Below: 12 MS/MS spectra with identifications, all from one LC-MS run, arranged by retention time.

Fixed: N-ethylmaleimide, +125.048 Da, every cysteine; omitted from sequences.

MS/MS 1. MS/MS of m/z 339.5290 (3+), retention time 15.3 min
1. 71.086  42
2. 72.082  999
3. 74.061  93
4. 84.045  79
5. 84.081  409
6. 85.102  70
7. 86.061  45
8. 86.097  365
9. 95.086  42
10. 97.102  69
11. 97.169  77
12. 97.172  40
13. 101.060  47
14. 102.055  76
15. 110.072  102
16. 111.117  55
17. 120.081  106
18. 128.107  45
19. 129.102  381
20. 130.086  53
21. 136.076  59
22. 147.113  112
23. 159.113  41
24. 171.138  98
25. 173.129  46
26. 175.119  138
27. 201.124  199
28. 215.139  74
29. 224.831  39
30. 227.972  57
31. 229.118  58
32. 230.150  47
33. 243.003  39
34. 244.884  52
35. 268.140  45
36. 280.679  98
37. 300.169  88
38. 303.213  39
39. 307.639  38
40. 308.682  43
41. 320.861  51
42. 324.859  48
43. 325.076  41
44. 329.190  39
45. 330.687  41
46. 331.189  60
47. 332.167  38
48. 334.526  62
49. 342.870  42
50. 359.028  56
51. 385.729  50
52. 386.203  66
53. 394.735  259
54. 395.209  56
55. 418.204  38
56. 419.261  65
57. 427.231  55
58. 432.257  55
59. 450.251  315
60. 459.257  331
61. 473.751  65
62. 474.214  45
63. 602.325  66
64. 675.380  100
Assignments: 72.08 = imm(V), 74.06 = y1 2+, 84.05 = imm(E-H2O), 84.08 = imm(K-NH3), 86.10 = imm(L/I), 102.06 = imm(E), 129.10 = y1-H2O, 130.09 = y1-NH3, 147.11 = y1, 201.12 = a2, 229.12 = b2, 280.68 = y4 2+, 303.21 = y2, 329.19 = y5-H2O 2+, 385.73 = y6-H2O 2+, 394.74 = y6 2+, 432.26 = y3, 450.25 = y7-H2O 2+, 459.26 = y7 2+, 675.38 = y5
Candidates, best first:
- VELDKERK, 99%

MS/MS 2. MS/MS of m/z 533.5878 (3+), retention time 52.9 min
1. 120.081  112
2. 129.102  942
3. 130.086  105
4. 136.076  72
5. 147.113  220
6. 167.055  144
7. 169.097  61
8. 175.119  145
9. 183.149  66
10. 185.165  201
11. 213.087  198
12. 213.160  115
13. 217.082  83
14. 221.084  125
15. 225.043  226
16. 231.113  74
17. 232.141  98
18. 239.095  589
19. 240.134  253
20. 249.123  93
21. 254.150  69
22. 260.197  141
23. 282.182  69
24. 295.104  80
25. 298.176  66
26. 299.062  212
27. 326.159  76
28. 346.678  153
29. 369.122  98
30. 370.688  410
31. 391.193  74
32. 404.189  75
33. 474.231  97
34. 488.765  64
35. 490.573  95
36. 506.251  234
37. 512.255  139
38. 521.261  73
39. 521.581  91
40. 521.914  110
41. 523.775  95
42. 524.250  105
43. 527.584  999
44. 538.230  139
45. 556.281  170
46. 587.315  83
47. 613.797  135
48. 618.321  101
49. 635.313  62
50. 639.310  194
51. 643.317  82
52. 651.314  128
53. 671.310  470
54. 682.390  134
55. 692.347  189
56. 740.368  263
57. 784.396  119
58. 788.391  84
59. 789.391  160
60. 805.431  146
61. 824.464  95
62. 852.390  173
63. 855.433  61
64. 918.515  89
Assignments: 120.08 = imm(F), 175.12 = y1, 240.13 = b2-H2O, 326.16 = y5 2+, 391.19 = y3, 474.23 = y4-CH4SO, 490.57 = y12 3+, 512.26 = y8-NH3 2+, 527.58 = p-H2O 3+, 538.23 = y4, 556.28 = y9 2+, 587.32 = y5-CH4SO, 613.80 = y10 2+, 639.31 = y11-CH4SO 2+, 651.31 = y5, 671.31 = y11 2+
Candidates, best first:
- EKDDANFKLM(ox)SER, 99%

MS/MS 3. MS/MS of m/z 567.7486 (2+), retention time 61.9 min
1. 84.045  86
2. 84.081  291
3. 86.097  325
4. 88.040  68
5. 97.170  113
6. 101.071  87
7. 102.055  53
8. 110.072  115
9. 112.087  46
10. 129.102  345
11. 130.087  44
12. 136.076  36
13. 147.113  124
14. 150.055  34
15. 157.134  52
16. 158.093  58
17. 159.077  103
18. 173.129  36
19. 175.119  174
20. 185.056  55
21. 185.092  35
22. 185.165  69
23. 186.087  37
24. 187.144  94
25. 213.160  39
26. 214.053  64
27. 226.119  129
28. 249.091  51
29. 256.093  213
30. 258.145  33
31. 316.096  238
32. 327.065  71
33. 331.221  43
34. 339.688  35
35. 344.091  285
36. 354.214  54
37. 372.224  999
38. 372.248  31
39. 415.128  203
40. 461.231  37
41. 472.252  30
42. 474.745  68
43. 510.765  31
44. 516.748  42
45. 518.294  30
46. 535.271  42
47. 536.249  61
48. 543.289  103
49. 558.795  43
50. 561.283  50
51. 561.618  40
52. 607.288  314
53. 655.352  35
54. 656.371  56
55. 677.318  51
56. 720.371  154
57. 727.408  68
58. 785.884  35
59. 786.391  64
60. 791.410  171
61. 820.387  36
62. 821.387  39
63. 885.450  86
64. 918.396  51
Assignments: 84.05 = imm(Q-NH3), 84.08 = imm(K-NH3), 86.10 = imm(L/I), 88.04 = a1, 101.07 = imm(Q), 129.10 = y1-H2O, 130.09 = y1-NH3, 147.11 = y1, 258.15 = y2-NH3, 316.10 = a2, 344.09 = b2, 415.13 = b3, 472.25 = y4-CH4SO, 536.25 = y4, 543.29 = y5-CH4SO, 607.29 = y5, 656.37 = y6-CH4SO, 720.37 = y6, 727.41 = y7-CH4SO, 791.41 = y7
Candidates, best first:
- DCAIANM(ox)QK, 99%

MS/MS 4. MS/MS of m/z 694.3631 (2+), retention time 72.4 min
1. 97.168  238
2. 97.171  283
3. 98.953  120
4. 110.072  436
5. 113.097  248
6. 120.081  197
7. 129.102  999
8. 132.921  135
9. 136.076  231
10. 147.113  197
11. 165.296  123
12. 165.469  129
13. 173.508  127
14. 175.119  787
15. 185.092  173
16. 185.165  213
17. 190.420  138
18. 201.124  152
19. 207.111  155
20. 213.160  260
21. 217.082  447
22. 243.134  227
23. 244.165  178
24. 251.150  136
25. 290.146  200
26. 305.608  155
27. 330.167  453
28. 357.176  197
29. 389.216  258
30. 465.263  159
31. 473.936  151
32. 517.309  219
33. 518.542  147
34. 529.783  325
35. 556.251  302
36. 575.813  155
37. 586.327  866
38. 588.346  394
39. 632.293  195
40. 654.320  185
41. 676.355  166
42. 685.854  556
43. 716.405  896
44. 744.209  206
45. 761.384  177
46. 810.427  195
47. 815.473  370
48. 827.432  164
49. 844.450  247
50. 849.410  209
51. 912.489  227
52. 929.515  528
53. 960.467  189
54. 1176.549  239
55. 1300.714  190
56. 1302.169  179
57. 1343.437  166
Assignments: 175.12 = y1, 217.08 = b2, 243.13 = internal LE, 290.15 = y2, 330.17 = b3, 357.18 = internal LEN, 389.22 = y3, 465.26 = y8 2+, 517.31 = y4, 529.78 = y9 2+, 586.33 = y10 2+, 588.35 = y5, 685.85 = p-NH3 2+, 716.41 = y6, 815.47 = y7, 912.49 = y8-NH3, 929.52 = y8
Candidates, best first:
- TDLENVQAKVDR, 99%

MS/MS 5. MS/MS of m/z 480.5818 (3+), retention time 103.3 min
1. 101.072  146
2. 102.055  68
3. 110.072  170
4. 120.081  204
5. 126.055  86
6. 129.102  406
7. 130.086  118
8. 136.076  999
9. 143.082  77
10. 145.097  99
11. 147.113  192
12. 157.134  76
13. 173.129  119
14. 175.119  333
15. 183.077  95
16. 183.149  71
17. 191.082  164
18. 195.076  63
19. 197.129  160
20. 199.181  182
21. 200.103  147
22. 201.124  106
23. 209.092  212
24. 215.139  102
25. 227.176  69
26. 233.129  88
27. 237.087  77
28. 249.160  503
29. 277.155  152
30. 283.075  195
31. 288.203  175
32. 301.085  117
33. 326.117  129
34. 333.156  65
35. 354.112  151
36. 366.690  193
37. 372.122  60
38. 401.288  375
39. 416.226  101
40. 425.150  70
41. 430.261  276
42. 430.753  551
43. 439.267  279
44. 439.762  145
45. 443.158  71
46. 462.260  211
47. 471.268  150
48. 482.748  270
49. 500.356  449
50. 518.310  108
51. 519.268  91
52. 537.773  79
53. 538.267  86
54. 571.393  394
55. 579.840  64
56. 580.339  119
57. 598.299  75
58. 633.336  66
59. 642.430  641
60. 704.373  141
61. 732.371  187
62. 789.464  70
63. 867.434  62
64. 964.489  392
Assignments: 101.07 = imm(Q), 129.10 = y1-H2O, 130.09 = y1-NH3, 136.08 = imm(Y), 147.11 = y1, 249.16 = a2, 277.16 = b2, 482.75 = y8 2+, 518.31 = y4, 537.77 = y9-H2O 2+, 538.27 = y9-NH3 2+, 633.34 = y5, 704.37 = y6, 867.43 = y7, 964.49 = y8
Candidates, best first:
- YLAQPYADWGKK, 99%

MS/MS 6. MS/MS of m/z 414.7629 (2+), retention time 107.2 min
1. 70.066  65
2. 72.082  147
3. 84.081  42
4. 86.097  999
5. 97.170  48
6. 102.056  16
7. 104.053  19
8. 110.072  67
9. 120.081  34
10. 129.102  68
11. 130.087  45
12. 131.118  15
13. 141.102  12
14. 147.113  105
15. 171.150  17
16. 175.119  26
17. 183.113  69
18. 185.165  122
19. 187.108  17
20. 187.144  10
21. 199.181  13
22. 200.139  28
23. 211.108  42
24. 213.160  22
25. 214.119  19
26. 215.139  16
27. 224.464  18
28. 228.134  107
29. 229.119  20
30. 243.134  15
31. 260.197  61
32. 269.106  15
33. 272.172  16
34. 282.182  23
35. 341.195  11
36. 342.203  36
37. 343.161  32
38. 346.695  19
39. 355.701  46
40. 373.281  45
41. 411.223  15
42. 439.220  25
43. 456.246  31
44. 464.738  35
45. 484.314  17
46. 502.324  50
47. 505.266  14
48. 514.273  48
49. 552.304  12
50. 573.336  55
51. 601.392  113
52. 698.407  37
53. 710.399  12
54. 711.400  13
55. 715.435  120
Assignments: 72.08 = imm(V), 84.08 = imm(K-NH3), 86.10 = imm(L/I), 102.06 = imm(E), 129.10 = y1-H2O, 130.09 = y1-NH3, 147.11 = y1, 200.14 = a2, 211.11 = b2-NH3, 214.12 = internal NV, 215.14 = internal EI-CO, 228.13 = b2, 229.12 = internal VE, 243.13 = internal EI, 260.20 = y2, 342.20 = internal VEI, 343.16 = internal NVE, 373.28 = y3, 439.22 = b4-NH3, 456.25 = b4, 484.31 = y4-H2O, 502.32 = y4, 552.30 = b5-NH3, 601.39 = y5, 698.41 = y6-NH3, 715.44 = y6
Candidates, best first:
- LNVEIIK, 98%

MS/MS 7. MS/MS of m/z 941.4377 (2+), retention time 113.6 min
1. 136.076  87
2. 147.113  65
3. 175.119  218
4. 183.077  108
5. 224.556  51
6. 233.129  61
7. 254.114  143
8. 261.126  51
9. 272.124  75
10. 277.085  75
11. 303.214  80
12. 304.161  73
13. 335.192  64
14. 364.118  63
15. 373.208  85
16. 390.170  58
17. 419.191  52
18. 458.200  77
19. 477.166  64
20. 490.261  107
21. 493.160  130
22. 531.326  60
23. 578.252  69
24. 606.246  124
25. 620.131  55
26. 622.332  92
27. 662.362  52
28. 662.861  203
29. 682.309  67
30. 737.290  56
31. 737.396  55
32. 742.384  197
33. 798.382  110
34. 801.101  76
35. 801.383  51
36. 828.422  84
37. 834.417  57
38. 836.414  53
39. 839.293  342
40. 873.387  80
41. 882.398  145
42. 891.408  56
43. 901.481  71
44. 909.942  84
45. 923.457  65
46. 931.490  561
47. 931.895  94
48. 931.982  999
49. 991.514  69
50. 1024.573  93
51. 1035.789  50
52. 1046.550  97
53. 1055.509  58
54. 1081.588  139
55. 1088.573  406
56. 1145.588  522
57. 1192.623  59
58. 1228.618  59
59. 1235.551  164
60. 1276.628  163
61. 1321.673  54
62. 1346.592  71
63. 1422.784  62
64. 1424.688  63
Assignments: 147.11 = y1, 335.19 = y3, 364.12 = b3, 390.17 = internal M(ox)EL, 493.16 = b4, 578.25 = a5, 606.25 = b5, 737.29 = b6, 991.51 = y9, 1024.57 = y10-CH4SO, 1081.59 = y11-CH4SO, 1088.57 = y10, 1145.59 = y11, 1276.63 = y12
Candidates, best first:
- SEM(ox)ELMGPPPTTM(ox)ISTK, 99%

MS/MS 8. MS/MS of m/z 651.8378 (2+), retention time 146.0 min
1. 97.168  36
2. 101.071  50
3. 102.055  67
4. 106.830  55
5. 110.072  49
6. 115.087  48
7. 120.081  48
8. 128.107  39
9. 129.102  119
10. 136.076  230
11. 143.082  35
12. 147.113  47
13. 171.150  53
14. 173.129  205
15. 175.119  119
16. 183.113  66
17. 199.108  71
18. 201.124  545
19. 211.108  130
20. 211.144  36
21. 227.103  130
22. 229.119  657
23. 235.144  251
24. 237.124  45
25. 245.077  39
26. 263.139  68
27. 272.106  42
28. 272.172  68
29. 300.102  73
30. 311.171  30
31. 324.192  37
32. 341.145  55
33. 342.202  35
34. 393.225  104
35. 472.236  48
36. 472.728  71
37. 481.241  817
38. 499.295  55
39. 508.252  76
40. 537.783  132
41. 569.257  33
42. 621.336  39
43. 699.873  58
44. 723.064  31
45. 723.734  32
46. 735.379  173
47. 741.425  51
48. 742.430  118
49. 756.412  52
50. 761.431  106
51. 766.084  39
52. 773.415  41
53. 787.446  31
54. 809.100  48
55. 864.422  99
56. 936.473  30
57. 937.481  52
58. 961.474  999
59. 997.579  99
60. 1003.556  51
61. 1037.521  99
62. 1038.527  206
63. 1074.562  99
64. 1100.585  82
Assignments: 102.06 = a1, 120.08 = imm(F), 175.12 = y1, 199.11 = internal PE-CO, 201.12 = a2, 211.11 = b2-H2O, 211.14 = internal LP, 227.10 = internal PE, 229.12 = b2, 311.17 = y5 2+, 324.19 = b3-H2O, 341.15 = internal PEN, 342.20 = b3, 393.23 = y3, 472.24 = y8-H2O 2+, 472.73 = y8-NH3 2+, 481.24 = y8 2+, 508.25 = y4, 537.78 = y9 2+, 569.26 = internal PENLD, 621.34 = y5, 735.38 = y6, 864.42 = y7, 961.47 = y8, 1074.56 = y9
Candidates, best first:
- EVLPENLDFAR, 99%

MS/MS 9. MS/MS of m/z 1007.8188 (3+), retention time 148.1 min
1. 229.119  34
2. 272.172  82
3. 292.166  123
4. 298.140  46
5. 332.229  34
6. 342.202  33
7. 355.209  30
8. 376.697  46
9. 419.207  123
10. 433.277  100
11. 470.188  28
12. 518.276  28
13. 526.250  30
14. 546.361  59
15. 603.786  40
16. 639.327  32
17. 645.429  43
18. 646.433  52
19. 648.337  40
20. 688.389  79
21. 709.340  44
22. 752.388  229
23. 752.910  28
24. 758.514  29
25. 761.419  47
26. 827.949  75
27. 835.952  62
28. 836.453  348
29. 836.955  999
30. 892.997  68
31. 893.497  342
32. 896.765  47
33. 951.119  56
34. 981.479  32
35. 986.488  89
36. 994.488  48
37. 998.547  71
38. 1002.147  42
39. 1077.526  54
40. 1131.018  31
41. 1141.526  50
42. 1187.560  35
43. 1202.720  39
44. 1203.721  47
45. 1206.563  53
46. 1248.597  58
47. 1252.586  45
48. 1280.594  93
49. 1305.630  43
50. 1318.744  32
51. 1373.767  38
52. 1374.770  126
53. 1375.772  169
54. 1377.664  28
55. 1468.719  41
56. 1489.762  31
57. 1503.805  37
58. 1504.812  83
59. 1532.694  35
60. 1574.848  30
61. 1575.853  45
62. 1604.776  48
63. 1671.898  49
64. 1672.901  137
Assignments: 272.17 = y2, 355.21 = y3-CH4SO, 376.70 = y6 2+, 419.21 = y3, 518.28 = y4, 603.79 = b11 2+, 648.34 = b6, 688.39 = y6-CH4SO, 709.34 = y11 2+, 752.39 = y6, 761.42 = b7, 896.77 = y23 3+, 951.12 = y24 3+, 986.49 = p-CH4SO 3+, 994.49 = y8, 1002.15 = p-NH3 3+, 1077.53 = y9-CH4SO, 1131.02 = y19 2+, 1141.53 = y9, 1187.56 = y20 2+, 1206.56 = b11, 1248.60 = y22-CH4SO 2+, 1252.59 = b22 2+, 1280.59 = y22 2+, 1305.63 = b12, 1489.76 = b14, 1532.69 = y12, 1604.78 = b15
Candidates, best first:
- AVYKGELTDNDVAIDYLM(ox)NQPHVM(ox)PR, 99%
Looks chimeric with: IDLPAEGDTNEVIVITGKK [z=2] - 229.12 = b2, 332.23 = y3, 342.20 = b3, 433.28 = y4, 546.36 = y5, 645.43 = y6, 758.51 = y7, 1373.77 = y13

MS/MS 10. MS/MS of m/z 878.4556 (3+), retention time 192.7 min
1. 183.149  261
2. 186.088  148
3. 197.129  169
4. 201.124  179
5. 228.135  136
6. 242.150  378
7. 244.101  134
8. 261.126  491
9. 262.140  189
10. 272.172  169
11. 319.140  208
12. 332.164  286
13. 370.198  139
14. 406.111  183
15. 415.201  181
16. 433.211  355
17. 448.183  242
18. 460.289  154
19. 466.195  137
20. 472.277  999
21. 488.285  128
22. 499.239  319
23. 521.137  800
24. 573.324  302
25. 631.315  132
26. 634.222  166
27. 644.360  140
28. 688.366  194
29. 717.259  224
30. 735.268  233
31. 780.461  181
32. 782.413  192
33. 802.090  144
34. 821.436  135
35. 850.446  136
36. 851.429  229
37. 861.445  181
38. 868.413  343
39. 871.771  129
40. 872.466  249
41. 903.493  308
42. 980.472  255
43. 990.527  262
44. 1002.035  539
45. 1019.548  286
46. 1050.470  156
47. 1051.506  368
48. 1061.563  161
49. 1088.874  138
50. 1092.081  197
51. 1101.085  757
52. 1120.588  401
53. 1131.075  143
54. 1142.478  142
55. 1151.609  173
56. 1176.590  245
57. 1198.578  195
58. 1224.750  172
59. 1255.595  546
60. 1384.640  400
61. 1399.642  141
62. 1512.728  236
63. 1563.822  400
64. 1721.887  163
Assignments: 197.13 = b2-CH4SO, 201.12 = y2-NH3, 242.15 = internal IAG, 261.13 = b2, 332.16 = b3, 415.20 = b4-H2O, 433.21 = b4, 460.29 = y4, 488.29 = internal FIQV, 631.32 = b6, 782.41 = y14 2+, 861.45 = y16 2+, 872.47 = p-H2O 3+, 1002.04 = y19 2+, 1092.08 = y21-H2O 2+, 1101.09 = y21 2+, 1563.82 = y14, 1721.89 = y16
Candidates, best first:
- LM(ox)ATPTPIAGTPAGFFIQVEDKNAK, 90%

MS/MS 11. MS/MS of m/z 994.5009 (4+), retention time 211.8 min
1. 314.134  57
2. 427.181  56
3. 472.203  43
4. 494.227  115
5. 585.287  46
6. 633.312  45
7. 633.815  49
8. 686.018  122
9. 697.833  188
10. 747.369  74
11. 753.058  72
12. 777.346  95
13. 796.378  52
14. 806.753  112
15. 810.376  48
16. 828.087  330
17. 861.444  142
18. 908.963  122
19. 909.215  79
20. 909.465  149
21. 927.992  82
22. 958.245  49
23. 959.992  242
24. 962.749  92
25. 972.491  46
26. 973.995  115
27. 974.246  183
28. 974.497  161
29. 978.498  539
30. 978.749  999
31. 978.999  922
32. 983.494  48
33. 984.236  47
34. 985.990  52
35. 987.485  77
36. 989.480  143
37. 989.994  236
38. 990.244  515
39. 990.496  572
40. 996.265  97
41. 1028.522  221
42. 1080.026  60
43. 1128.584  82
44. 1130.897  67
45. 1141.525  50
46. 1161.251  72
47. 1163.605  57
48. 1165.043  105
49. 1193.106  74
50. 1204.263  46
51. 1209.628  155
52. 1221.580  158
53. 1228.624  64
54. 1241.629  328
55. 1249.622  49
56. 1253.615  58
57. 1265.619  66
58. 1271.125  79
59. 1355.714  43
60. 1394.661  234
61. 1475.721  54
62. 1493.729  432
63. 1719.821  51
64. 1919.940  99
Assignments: 314.13 = internal PES, 472.20 = b4, 494.23 = y4, 585.29 = b5, 633.31 = b10 2+, 633.82 = b10 2+ iso1, 686.02 = y18 3+, 697.83 = b11 2+, 747.37 = b12 2+, 777.35 = y7, 796.38 = y14 2+, 828.09 = y22 3+, 909.47 = y16 2+, 927.99 = y17-CH4SO 2+, 959.99 = y17 2+, 972.49 = b8-NH3, 978.50 = p-CH4SO 4+, 978.75 = p-CH4SO 4+ iso1, 979.00 = p-CH4SO 4+ iso2, 987.49 = y9, 989.99 = p-H2O 4+, 990.24 = p-NH3 4+, 990.50 = p-NH3 4+ iso1, 1028.52 = y18 2+, 1128.58 = y20 2+, 1130.90 = y29 3+, 1161.25 = b30 3+, 1193.11 = y21 2+, 1204.26 = b31 3+, 1209.63 = y22-CH4SO 2+, 1241.63 = y22 2+, 1249.62 = y32 3+, 1265.62 = b10, 1394.66 = b11, 1475.72 = b12-H2O, 1493.73 = b12, 1719.82 = b14, 1919.94 = b16
Candidates, best first:
- EVDQIFTRFEEVPESLHTIIRPGM(ox)FPLPADEM(ox)AK, 90%

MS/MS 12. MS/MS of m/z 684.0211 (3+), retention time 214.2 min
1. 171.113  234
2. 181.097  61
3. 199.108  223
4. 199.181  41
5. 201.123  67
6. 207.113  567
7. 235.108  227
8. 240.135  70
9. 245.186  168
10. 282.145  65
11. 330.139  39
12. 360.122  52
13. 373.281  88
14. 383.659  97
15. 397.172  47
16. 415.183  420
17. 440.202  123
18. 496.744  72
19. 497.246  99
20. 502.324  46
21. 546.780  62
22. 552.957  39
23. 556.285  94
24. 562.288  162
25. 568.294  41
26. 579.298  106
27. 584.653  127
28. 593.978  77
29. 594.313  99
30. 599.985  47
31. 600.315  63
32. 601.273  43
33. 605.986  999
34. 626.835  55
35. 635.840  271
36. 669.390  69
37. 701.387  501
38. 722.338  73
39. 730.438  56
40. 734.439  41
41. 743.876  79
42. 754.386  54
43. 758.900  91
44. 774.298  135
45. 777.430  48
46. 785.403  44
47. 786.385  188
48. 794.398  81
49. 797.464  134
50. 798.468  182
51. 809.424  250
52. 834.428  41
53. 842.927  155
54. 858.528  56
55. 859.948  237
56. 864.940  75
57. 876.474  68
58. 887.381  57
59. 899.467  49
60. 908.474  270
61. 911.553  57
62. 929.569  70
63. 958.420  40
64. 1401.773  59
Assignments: 207.11 = a2, 235.11 = b2, 245.19 = y2, 360.12 = internal DPM(ox), 373.28 = y3, 415.18 = internal PTTD, 502.32 = y4, 605.99 = y16 3+, 669.39 = y12-CH4SO 2+, 701.39 = y12 2+, 730.44 = y6, 758.90 = y13 2+, 777.43 = y14-CH4SO 2+, 809.42 = y14 2+, 858.53 = y7, 859.95 = y15 2+, 876.47 = y16-CH4SO 2+, 899.47 = y16-H2O 2+, 908.47 = y16 2+, 911.55 = y8-H2O, 929.57 = y8, 1401.77 = y12
Candidates, best first:
- YAPTTDPM(ox)DIAKDIEKLL, 99%

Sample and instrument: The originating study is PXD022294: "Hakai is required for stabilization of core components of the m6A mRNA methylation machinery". Organism of origin: Drosophila melanogaster. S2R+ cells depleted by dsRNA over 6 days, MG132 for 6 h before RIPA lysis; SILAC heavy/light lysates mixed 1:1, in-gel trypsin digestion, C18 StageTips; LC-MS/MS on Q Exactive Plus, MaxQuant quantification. The sample: strain: S2R+; material: cells; genotype: control knockdown (lacZ dsRNA). Proteolysis was carried out with trypsin. Acquired on Q Exactive Plus with HCD.